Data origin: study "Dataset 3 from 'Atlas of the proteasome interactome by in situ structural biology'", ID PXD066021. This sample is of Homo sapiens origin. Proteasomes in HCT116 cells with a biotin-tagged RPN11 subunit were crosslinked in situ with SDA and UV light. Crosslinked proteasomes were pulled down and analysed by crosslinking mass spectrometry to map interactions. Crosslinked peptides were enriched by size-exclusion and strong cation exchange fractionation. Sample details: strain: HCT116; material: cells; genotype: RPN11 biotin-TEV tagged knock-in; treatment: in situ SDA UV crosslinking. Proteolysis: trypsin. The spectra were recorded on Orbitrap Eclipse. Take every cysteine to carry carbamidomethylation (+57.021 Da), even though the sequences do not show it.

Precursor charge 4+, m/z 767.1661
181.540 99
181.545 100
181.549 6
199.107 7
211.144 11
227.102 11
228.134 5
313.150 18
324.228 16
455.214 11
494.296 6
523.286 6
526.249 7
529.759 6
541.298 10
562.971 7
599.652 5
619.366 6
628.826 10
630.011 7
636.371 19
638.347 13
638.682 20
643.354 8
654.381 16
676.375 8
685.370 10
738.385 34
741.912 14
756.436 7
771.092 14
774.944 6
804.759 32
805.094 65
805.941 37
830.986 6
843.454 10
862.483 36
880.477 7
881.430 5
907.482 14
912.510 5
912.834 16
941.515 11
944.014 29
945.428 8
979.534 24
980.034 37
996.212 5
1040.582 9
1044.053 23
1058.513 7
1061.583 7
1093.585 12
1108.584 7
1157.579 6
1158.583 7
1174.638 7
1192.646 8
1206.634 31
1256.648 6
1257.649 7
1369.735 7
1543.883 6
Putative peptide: AASTPLLPEVEAYLQLLVVIFM(+15.99)M(+15.99)NSKR (almost certain)
Mods: oxidation on M22 and oxidation on M23
Calculated mass: 3064.6341 Da
Mass error: +0.4 ppm
Bond coverage: 14 of 26
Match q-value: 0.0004
Source protein: 26S proteasome non-ATPase regulatory subunit 3 (PSMD3, O43242)
Location: 154-180
Residues whose order the peaks leave open: A1-L6, P8-E9, F21-R27
What each peak is:
* 313.150 = b4-H2O+
* 324.228 = internal-PLL
* 455.214 = internal-PEVE
* 523.286 = b6-H2O+
* 526.249 = internal-PEVEA
* 529.759 = y8++
* 541.298 = b6+
* 628.826 = y10++
* 636.371 = b7-H2O+
* 654.381 = b7+
* 685.370 = y11++
* 741.912 = y12++
* 804.759 = y20+++
* 805.094 = y20+++ isotope
* 805.941 = y13++
* 862.483 = y14++
* 880.477 = b9+
* 881.430 = y7-CH4SO+
* 944.014 = y15++
* 945.428 = y7+
* 1044.053 = y17++
* 1058.513 = y8+
* 1061.583 = y18-CH4SO++
* 1093.585 = y18++
* 1108.584 = b11+
* 1157.579 = y9+
* 1158.583 = y9+ isotope
* 1174.638 = y20-CH4SO++
* 1192.646 = y10-CH4SO+
* 1206.634 = y20++
* 1256.648 = y10+
* 1257.649 = y10+ isotope
* 1369.735 = y11+
Another precursor seems to contribute: HAFEIIHLLTGENPLQVLVNAIINSGPR [z=4] - y6+ 643.354, y7+ 756.436, y9+ 941.515, y10+ 1040.582